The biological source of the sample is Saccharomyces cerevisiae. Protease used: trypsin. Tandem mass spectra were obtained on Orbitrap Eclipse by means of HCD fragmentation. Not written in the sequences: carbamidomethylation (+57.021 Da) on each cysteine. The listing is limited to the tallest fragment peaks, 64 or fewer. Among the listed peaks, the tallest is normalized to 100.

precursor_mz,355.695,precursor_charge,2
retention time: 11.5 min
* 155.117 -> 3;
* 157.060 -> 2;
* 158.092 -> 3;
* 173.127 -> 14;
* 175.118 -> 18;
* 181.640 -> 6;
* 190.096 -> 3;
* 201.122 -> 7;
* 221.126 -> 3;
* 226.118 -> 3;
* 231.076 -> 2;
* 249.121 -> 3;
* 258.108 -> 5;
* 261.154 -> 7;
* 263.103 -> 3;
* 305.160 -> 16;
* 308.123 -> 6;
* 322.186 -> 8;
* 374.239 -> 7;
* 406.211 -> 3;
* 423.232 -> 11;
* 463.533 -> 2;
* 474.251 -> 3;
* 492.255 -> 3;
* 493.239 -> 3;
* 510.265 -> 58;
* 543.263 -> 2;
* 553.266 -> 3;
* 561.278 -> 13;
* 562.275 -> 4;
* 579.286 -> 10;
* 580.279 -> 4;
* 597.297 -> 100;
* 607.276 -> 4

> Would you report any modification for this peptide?
The answer is no.

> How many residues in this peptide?
7 residues long.

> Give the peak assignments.
a2 at 173.127 | b2 at 201.122 | y4 at 423.232 | y5-H2O at 492.255 | y5 at 510.265 | b6-H2O at 561.278 | b6 at 579.286 | y6 at 597.297

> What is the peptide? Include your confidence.
* ISSPHGL 98%

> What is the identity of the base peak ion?
At m/z 597.297: y6, corresponding to the last 6 residues (SSPHGL), charge 1+.